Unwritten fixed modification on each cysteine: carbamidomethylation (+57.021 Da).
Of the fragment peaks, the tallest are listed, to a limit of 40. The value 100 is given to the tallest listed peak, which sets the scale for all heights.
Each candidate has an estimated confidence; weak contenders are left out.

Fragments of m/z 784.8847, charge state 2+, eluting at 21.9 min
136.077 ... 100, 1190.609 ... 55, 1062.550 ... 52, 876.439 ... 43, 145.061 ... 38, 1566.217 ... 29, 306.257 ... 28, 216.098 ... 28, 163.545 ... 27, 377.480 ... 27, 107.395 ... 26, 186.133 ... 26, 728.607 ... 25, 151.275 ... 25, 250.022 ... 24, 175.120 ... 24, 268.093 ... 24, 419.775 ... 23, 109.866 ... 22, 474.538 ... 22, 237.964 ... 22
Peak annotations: {"y1+": 175.12, "y7+": 876.44, "y9+": 1062.55, "y11+": 1190.61, "b2+": 145.06, "b3+": 216.10, "Y immonium": 136.08}
Proposed peptide: SGAYGASVSDEELKR - 0.90
Precursor mass error: +4.5 ppm
Specificity: one end was not made by the enzyme
Order not fixed by the main ion series: S1-G2, G5-A6, S7-V8, S9-K14

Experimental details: The sample was prepared from Homo sapiens. Sample conditions: material: brain tumor tissue; clinical group: meningioma. Proteins were cut into peptides with trypsin. Instrument and fragmentation method: Q Exactive, HCD.